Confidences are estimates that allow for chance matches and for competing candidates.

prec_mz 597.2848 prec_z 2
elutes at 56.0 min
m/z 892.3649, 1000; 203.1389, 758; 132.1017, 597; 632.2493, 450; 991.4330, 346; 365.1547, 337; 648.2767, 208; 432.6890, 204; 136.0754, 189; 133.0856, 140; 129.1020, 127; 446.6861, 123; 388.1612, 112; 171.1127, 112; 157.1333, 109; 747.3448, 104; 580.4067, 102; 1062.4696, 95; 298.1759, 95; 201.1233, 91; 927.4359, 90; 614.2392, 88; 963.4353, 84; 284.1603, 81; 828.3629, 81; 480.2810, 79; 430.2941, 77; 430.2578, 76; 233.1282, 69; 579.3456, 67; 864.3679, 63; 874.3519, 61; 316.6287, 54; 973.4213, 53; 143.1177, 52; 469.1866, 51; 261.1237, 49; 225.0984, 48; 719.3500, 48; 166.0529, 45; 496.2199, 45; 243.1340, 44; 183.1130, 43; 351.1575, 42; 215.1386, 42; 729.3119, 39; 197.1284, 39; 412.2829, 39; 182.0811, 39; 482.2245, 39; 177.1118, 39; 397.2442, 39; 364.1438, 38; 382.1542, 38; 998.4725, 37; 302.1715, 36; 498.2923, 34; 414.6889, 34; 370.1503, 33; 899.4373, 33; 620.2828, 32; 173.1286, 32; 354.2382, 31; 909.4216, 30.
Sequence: M(+15.99)PHSYPYVAL [99%]
Modifications: oxidation on M1 | Calculated mass: 1192.5587 Da | Share of listed intensity explained: 69% | Bonds covered: 7 of 9 | Protein match: RWD domain-containing protein 2A (RWDD2A, Q9UIY3) | Protein's organism: Homo sapiens | Neutral mass: 1192.555 Da | Order taken from the database: M1-H3
Annotation: b7+ (892.36); y2+ (203.14); y1+ (132.10); b5+ (632.25); b8+ (991.43); b6++ (365.15); immonium Y (136.08); b7++ (446.69); internal-HSY (388.16); internal-VA (171.11); b9+ (1062.47); b8-CH4SO+ (927.44); b5-H2O+ (614.24); a8+ (963.44); b7-CH4SO+ (828.36); internal-YP-CO (233.13); a7+ (864.37); b7-H2O+ (874.35); b5++ (316.63); b8-H2O+ (973.42); internal-VA-CO (143.12); b4+ (469.19); internal-YP (261.12); internal-HS (225.10); b8++ (496.22); b3-H2O+ (364.14); b3+ (382.15); b9-CH4SO+ (998.47); internal-HSY-H2O (370.15)

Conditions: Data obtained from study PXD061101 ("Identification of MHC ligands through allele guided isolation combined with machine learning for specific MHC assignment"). Species sampled: Homo sapiens. Protease treatment was omitted before the peptides were measured. Instrument and fragmentation method: Q Exactive, HCD.